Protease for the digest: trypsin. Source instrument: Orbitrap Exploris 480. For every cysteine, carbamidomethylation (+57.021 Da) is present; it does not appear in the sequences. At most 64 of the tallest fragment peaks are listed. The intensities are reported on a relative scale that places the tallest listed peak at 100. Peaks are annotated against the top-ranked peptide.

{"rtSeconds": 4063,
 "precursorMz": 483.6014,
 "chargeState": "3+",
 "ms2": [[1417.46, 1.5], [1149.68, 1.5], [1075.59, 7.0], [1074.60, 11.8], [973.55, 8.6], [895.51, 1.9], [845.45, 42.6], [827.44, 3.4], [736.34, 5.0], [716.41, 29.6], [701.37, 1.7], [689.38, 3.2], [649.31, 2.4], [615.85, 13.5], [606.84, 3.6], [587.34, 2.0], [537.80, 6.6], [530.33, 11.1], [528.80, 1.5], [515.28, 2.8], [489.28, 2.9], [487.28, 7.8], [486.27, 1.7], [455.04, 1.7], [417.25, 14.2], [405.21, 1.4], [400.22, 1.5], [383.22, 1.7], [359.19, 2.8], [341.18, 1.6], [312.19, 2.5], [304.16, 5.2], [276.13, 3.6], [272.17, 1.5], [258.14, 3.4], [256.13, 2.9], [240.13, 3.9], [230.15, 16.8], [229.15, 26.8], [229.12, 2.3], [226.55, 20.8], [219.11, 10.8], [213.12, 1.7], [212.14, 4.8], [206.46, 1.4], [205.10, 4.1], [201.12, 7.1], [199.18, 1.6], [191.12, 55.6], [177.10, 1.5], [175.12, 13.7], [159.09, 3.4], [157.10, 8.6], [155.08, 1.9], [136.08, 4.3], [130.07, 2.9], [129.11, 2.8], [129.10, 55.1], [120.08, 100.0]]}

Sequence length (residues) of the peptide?
Residue count: 12.

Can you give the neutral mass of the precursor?
Subtract 1.00728 from the m/z and multiply the result by 3: 1447.782 Da.

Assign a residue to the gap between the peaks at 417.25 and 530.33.
Taking the difference yields 113.08, in agreement with leucine or isoleucine (L/I), residue mass 113.08.

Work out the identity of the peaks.
120.08 (immonium F); 191.12 (a2); 129.10 (int(GV-CO)); 845.45 (y6); 716.41 (y5); 230.15 (int(TK)); 417.25 (y3); 175.12 (y1); 615.85 (y10(2+)); 1074.60 (y8); 530.33 (y4); 219.11 (b2); 157.10 (int(GV)); 973.55 (y7); 487.28 (y7(2+)); 201.12 (int(VT)); 537.80 (y8(2+)); 304.16 (y2); 212.14 (int(TK-H2O)); 205.10 (int(FG)); 240.13 (int(KE-H2O)); 276.13 (b3); 606.84 (y10-H2O(2+)); 159.09 (immonium W); 827.44 (y6-H2O); 258.14 (int(KE)); 689.38 (y11(2+)); 359.19 (int(TKE)); 129.11 (immonium R); 587.34 (y9(2+)); 177.10 (int(FG-CO)); 528.80 (y8-H2O(2+)); 400.22 (y3-NH3); 405.21 (int(FGVT))

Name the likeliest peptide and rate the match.
* AFGVTKEWILER (confidence 0.99)